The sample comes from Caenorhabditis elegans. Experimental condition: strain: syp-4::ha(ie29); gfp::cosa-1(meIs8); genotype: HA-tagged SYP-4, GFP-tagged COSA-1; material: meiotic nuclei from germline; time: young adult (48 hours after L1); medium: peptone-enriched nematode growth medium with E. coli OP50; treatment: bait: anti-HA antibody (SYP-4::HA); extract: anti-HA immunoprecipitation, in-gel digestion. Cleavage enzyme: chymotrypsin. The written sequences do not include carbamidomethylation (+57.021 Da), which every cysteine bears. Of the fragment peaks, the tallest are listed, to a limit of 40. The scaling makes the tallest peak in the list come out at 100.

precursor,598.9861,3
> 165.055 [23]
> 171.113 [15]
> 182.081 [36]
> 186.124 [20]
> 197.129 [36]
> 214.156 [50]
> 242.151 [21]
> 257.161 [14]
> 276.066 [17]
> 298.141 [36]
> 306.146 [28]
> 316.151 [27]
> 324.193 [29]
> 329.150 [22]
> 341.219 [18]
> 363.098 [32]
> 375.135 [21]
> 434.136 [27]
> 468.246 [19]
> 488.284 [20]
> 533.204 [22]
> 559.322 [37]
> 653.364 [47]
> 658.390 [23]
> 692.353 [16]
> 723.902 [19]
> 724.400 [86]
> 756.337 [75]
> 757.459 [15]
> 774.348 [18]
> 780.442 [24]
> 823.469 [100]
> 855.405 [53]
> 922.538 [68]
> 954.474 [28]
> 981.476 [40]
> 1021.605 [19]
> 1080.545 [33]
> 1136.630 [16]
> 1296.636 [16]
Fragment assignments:
mz,ion
468.246,y4
653.364,y6
724.400,y7
823.469,y8
922.538,y9
1021.605,y10
1136.630,y11
692.353,y13 2+
242.151,b2
341.219,b3
774.348,b7
324.193,b3-NH3
756.337,b7-H2O
855.405,b8-H2O
954.474,b9-H2O
214.156,a2
171.113,internal VA
186.124,internal GK
257.161,internal AGK
276.066,internal CD
363.098,internal SCD
375.135,internal CDV
434.136,internal ASCD
ID: QLVASCDVVVAGKSSKF (very strong)
Mods: only the fixed ones | Formula: C78H131N21O25S | Theoretical neutral mass: 1793.9346 Da | Mass error: +1.1 ppm | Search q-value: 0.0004 | Protein match: Enoyl-CoA hydratase domain-containing protein 3, mitochondrial (ech-2, D1MN80) | Organism: Caenorhabditis elegans | Observed mass: 1793.936 Da